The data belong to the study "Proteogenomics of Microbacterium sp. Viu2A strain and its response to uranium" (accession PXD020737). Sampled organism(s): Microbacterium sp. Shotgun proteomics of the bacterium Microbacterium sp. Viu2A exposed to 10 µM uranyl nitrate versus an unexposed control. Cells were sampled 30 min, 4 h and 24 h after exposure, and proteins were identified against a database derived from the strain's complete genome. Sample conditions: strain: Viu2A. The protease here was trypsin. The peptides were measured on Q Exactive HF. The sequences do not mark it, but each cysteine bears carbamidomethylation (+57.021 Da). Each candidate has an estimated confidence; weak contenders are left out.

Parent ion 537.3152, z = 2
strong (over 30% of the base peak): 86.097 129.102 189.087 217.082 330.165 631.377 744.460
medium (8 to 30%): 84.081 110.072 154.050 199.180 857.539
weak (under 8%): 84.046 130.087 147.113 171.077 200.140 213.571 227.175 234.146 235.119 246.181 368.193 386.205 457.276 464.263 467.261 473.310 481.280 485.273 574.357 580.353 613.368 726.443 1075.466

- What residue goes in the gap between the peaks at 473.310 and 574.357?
  A residue mass of 101.048, that of threonine (T), matches the observed gap of 101.047.

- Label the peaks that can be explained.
  147.113 y1
246.181 y2
473.310 y5
574.357 y6
631.377 y7
744.460 y8
857.539 y9
217.082 b2
330.165 b3
129.102 y1-H2O
130.087 y1-NH3
613.368 y7-H2O
726.443 y8-H2O
189.087 a2
199.180 internal II-CO
227.175 internal II
84.046 imm E-H2O
84.081 imm K-NH3
86.097 imm L/I

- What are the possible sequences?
  1. SEIIGTGGLVK	high

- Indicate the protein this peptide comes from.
  Dihydrolipoyl dehydrogenase (pdhD, A0A4Y4B627, Microbacterium maritypicum), residues 379 to 389; it is shared, with other genes numbering 1.